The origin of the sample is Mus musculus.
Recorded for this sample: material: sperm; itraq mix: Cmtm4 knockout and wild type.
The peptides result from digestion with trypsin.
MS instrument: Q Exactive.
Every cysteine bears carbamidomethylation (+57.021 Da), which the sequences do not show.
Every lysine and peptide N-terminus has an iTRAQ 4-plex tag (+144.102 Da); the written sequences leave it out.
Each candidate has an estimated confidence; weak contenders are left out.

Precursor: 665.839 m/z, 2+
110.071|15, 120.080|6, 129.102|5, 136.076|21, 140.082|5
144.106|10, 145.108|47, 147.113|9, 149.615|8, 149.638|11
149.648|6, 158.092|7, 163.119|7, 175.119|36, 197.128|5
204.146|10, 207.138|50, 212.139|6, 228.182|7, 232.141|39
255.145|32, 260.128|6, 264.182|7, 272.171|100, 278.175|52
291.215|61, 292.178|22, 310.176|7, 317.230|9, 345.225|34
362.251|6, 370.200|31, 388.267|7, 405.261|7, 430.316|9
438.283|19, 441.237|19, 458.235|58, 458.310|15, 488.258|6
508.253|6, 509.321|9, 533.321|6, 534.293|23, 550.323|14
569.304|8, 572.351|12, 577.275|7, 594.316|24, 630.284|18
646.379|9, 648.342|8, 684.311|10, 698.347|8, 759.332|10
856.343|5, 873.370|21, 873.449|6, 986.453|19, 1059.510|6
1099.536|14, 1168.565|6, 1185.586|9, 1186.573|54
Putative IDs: {"SLLNEGDGEPR": 0.99}
Modified residues: only the fixed ones
Elemental formula: C52[13C]3H91N16[15N]O21
Monoisotopic mass: 1329.6646 Da
Share of listed intensity explained: 45%
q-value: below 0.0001
Protein match: Damage-control phosphatase ARMT1 (Armt1, A6H630)
Protein's organism: Mus musculus
Stretches of unproven order: G6-D7, G8-E9
Assignments: cleaved tag at 145.108, y1-NH3 at 158.092, y1 at 175.119, a1 at 204.146, b1 at 232.141, y2-NH3 at 255.145, y2 at 272.171, a2 at 317.230, b2 at 345.225, a3 at 430.316, y4 at 458.235, b3 at 458.310, b4 at 572.351, y6 at 630.284, y7 at 759.332, y8-NH3 at 856.343, y8 at 873.370, b7 at 873.449, y9 at 986.453, b9 at 1059.510, y10 at 1099.536